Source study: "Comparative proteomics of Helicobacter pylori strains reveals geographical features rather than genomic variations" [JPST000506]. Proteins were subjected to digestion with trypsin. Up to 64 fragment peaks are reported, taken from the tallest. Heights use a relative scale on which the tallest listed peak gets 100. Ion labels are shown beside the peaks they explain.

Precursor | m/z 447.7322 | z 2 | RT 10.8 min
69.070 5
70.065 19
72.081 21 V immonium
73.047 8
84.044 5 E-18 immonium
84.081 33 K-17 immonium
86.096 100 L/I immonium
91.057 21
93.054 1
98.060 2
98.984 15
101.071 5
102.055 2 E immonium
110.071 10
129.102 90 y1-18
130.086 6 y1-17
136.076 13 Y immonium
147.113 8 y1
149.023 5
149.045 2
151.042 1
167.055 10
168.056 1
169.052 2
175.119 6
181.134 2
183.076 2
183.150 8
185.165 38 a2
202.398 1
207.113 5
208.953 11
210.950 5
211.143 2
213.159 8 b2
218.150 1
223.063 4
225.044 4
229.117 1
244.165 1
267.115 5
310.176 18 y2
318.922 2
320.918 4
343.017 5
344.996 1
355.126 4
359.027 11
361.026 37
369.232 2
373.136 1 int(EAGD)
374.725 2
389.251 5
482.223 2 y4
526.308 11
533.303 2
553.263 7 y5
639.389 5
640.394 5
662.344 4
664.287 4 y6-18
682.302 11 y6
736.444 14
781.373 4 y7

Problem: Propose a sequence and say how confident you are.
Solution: IVEAGDYK (99%)

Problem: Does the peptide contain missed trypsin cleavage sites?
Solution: Count: 0.

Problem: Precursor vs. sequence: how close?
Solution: The deviation from the calculated m/z of 447.7320 is +0.4 ppm.

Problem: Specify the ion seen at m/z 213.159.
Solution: The peak at m/z 213.159 is assigned to b2, which represents the first 2 residues (IV), charge 1+.